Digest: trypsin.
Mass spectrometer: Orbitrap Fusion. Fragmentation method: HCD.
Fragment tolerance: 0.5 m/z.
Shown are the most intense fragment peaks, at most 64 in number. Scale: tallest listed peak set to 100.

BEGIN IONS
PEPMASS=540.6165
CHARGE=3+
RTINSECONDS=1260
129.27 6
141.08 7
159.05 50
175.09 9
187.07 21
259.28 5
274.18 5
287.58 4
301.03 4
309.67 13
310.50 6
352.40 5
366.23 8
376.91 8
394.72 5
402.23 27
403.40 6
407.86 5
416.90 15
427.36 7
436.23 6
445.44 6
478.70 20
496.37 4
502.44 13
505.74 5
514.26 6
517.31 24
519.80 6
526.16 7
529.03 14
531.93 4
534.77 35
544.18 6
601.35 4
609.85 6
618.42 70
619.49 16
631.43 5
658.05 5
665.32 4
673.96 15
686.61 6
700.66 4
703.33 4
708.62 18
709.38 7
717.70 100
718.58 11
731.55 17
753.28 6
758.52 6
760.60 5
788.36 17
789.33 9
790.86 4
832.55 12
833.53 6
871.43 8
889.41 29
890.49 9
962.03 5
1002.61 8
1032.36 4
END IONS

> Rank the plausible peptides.
  DASQRTETITDKVR: 0.99

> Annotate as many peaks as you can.
a2 = 159.05 | y1 = 175.09 | b2 = 187.07 | y4²⁺ = 259.28 | y5²⁺ = 309.67 | y6²⁺ = 366.23 | b7²⁺ = 394.72 | y3 or b4 = 402.23 | y7²⁺ = 416.90 | b8²⁺ = 445.44 | y12³⁺ = 478.70 | y4 = 517.31 | y9²⁺ = 531.93 | p-H2O³⁺ = 534.77 | y5 = 618.42 | y5 iso1 = 619.49 | b12²⁺ or y11²⁺ = 673.96 | y12-H2O²⁺ = 708.62 | y12²⁺ = 717.70 | y6 = 731.55 | b7 = 788.36 | b7 iso1 = 789.33 | y7 = 832.55 | y7 iso1 = 833.53 | b8-H2O = 871.43 | b8 = 889.41 | b8 iso1 = 890.49 | b9 = 1002.61

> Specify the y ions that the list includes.
y1, y4, y5, y6, y7, y9 and y12.